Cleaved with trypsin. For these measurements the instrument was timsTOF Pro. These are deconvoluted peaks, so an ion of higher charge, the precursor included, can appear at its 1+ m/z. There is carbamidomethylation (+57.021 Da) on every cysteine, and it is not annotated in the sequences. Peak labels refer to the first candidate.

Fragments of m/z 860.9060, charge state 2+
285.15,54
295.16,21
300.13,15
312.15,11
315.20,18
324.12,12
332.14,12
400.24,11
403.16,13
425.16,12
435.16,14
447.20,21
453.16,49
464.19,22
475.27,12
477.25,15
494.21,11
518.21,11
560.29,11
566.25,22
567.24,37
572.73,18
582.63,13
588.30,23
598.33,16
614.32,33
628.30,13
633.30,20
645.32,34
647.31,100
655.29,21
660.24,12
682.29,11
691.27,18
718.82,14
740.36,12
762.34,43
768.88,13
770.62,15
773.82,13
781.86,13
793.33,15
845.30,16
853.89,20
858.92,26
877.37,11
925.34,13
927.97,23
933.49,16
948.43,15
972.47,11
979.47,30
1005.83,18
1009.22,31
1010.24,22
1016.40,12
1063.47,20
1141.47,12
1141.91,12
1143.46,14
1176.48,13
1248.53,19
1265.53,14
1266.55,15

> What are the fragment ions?
300.13 (y3 +SGH), 447.20 (y4 +F), 560.29 (y5 +I), 647.31 (y6 +S), 762.34 (y7 +D), 948.43 (y8 +W), 718.82 (y12 2+), 285.15 (b3 +GQV)

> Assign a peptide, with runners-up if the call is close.
GQVLFNNWDSIFSGH
Certainty: almost certain

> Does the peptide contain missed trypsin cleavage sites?
No, none.

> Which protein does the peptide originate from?
Collagen alpha-1(XV) chain (COL15A1, P39059), residues 1280 to 1294.

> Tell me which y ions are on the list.
y3, y4, y5, y6, y7, y8 and y12.

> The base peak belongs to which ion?
The peak at m/z 647.31 is y6: the last 6 residues (SIFSGH), charge 1+.